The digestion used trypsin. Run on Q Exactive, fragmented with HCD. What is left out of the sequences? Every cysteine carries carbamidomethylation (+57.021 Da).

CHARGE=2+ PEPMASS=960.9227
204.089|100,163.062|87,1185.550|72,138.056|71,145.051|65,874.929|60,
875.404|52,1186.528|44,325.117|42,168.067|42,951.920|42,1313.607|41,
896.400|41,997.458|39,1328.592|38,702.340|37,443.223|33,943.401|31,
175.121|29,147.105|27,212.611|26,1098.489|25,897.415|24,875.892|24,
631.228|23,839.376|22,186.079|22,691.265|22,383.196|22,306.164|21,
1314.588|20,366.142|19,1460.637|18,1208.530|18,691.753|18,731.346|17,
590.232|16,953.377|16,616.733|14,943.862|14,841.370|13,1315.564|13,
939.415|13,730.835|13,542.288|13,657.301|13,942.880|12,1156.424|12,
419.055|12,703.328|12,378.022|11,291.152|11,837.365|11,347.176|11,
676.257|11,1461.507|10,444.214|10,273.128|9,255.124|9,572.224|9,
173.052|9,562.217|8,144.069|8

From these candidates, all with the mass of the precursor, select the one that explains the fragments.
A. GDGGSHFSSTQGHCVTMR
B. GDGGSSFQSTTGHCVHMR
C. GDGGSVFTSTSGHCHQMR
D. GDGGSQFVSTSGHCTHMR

B
The counts of b and y ions that match are 3 for A, 13 for B, 3 for C and 5 for D.

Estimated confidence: 99%
Labelled peaks:
  175.121 y1+
  306.164 y2+
  443.223 y3+
  542.288 y4+
  839.376 y6+
  896.400 y7+
  997.458 y8+
  1098.489 y9+
  1185.550 y10+
  1313.607 y11+
  657.301 y11++
  1460.637 y12+
  730.835 y12++
  173.052 b2+
  837.365 y15-H2O++
  590.232 b7-H2O+
  951.920 p-H2O++